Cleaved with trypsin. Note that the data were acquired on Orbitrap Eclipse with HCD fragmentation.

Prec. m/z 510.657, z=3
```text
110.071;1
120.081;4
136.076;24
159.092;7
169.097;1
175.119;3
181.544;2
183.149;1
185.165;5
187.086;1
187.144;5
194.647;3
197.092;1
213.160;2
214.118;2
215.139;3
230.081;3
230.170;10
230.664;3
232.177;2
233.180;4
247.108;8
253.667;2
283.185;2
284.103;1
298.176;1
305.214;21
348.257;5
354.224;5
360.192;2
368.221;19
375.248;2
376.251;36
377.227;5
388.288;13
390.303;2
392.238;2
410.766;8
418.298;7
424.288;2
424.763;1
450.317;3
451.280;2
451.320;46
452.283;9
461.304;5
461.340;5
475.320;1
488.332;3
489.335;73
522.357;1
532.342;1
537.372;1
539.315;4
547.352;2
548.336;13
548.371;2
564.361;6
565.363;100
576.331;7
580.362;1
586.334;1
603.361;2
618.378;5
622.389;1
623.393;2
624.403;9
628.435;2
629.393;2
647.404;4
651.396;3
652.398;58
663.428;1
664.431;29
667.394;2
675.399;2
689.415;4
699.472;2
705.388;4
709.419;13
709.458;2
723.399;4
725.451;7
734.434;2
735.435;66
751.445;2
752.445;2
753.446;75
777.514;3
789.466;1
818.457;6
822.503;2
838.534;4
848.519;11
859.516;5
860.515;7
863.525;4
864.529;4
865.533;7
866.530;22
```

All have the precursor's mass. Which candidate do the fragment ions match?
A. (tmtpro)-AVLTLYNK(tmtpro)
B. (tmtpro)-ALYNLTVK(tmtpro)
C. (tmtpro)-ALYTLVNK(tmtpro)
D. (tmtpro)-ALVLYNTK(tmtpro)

The answer is C. Match counts for b and y ions: 5 for A, 4 for B, 10 for C and 3 for D.

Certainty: 0.99
Marked peaks:
immonium Y 136.08
LV-CO internal 185.17
TL-CO internal 187.14
LV internal 213.16
VN internal 214.12
TL internal 215.14
y2^2 283.19
intact tag 305.21
a1 348.26
b1 376.25
y1 451.32
a2 461.34
b2 489.34
y2-H2O 547.35
y2-NH3 548.34
y2 565.36
a3 624.40
y3-NH3 647.40
b3 652.40
y3 664.43
a4 725.45
b4-H2O 735.44
b4 753.45
y4 777.51
a5 838.53
b5-H2O 848.52
b5 866.53